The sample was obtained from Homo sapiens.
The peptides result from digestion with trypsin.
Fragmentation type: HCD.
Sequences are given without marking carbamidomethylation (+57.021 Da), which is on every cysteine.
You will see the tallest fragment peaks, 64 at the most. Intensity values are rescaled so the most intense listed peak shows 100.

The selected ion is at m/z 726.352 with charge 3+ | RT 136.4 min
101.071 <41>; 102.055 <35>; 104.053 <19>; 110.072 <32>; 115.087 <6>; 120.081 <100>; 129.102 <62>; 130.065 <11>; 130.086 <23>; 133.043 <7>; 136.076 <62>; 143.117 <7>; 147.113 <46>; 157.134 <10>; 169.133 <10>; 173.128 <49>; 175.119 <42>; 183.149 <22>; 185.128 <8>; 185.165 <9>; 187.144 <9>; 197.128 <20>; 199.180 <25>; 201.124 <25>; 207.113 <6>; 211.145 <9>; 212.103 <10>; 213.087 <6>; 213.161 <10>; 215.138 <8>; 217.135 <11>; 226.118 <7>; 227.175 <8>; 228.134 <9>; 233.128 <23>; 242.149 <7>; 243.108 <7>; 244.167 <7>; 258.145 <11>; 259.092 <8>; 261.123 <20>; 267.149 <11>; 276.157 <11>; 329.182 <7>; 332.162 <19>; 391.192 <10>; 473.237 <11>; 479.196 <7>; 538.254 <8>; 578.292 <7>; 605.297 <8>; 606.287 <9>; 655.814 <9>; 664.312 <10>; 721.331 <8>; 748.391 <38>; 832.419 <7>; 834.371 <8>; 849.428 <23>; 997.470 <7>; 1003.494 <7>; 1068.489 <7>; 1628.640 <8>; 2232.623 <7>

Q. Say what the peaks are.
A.
m/z 101.071: immonium Q
m/z 102.055: immonium E
m/z 104.053: immonium M
m/z 120.081: immonium F
m/z 129.102: y_1-18
m/z 130.086: y_1-17
m/z 136.076: immonium Y
m/z 147.113: y_1
m/z 173.128: a_2
m/z 183.149: internal PI-28
m/z 201.124: b_2
m/z 211.145: internal PI
m/z 233.128: internal PY-28
m/z 242.149: internal LQ
m/z 243.108: internal QN
m/z 258.145: y_2-18
m/z 261.123: internal PY
m/z 276.157: y_2
m/z 329.182: b_3
m/z 332.162: internal PYA
m/z 473.237: internal PIFD
m/z 479.196: internal PYAM[Oxidation]
m/z 538.254: y_4
m/z 578.292: a_5
m/z 606.287: b_5
m/z 655.814: y_11-17^2
m/z 664.312: y_11^2
m/z 721.331: y_12-17^2
m/z 748.391: y_6
m/z 832.419: y_7-17
m/z 849.428: y_7

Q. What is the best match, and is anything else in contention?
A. SLQNYIMPYAM[Oxidation]TPIFDEK
P(correct): 0.95
Could also be: SLQNYIM[Oxidation]PYAMTPIFDEK (confidence 0.05)
These differ only in where the modification sits.

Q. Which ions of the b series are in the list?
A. b2, b3 and b5.

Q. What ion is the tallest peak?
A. Peak at m/z 120.081, assigned immonium F: the immonium ion of phenylalanine.